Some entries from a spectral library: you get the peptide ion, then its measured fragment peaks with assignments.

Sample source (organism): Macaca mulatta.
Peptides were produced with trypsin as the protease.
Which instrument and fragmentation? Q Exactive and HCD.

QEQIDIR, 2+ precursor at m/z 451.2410
101.071:22 = a(1),
102.055:6 = imm(E),
105.104:3,
108.293:3,
110.072:17,
120.081:7,
129.066:5,
129.102:12,
130.086:5,
136.076:14,
145.097:3,
147.113:6,
158.092:5 = y(1)-NH3,
175.119:27 = y(1),
195.076:5,
197.128:5,
198.198:3,
201.123:4,
212.103:12,
213.087:10,
230.113:11 = a(2),
237.122:5,
240.098:16 = b(2)-H2O,
241.082:14 = b(2)-NH3,
257.200:3,
258.109:5 = b(2),
288.203:100 = y(2),
288.236:3,
313.686:5 = y(5)-H2O²⁺,
369.141:15 = b(3)-NH3,
390.233:4,
395.205:5,
403.229:32 = y(3),
437.205:4,
442.236:22 = parent-H2O²⁺,
445.731:3,
481.237:3 = b(4)-H2O,
516.314:12 = y(4),
556.787:4,
559.308:5,
596.267:24 = b(5)-H2O,
622.780:4,
627.350:7 = y(5)-NH3,
637.292:3,
644.374:22 = y(5),
722.680:3,
773.414:5 = y(6)
Assignment confidence: near certain

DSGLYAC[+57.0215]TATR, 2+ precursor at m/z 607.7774
110.072:7,
111.533:3,
113.039:4,
127.331:4,
129.103:8,
130.086:4,
133.043:7 = imm(C(cam)),
136.076:25 = imm(Y),
143.118:14,
147.112:8,
167.055:5,
175.071:6 = a(2),
175.119:9 = y(1),
185.056:17 = b(2)-H2O,
203.066:7 = b(2),
221.085:4,
225.042:4,
239.094:31,
242.077:54 = b(3)-H2O,
258.145:6 = int SGL,
260.087:48 = b(3),
276.046:5,
276.166:4 = y(2),
345.176:20 = a(4),
373.172:20 = b(4),
421.500:4,
448.252:4 = y(4),
452.700:5,
509.949:4,
531.496:4,
550.777:27,
585.289:7,
598.775:4 = parent-H2O²⁺,
602.983:4,
679.319:76 = y(6),
757.362:7,
842.382:100 = y(7),
962.357:4,
1152.501:4
Assignment confidence: near certain

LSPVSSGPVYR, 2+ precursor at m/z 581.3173
100.976:3,
101.071:6,
104.804:3,
110.072:16,
117.102:8,
120.081:6,
129.066:3,
129.102:13,
133.043:4,
136.076:80 = imm(Y),
141.102:4,
147.113:5,
156.077:4,
159.112:13,
169.134:66 = int PV-CO,
173.129:6 = a(2),
175.119:23 = y(1),
197.129:40 = int PV,
201.123:8 = b(2),
211.107:6,
212.104:4,
213.559:3,
228.135:17,
230.112:4,
249.160:56,
277.154:17,
284.161:5 = int SPV,
299.172:7,
345.220:4,
385.149:4,
431.203:4,
441.221:3,
472.255:4 = y(9)-H2O²⁺,
474.268:6,
481.257:34 = y(9)²⁺,
569.228:6,
591.325:13 = y(5),
637.331:83,
678.356:15 = y(6),
678.708:4,
750.414:14,
765.390:100 = y(7),
778.848:6,
864.450:28 = y(8),
865.464:5,
933.432:5,
961.505:15 = y(9)
Assignment confidence: near certain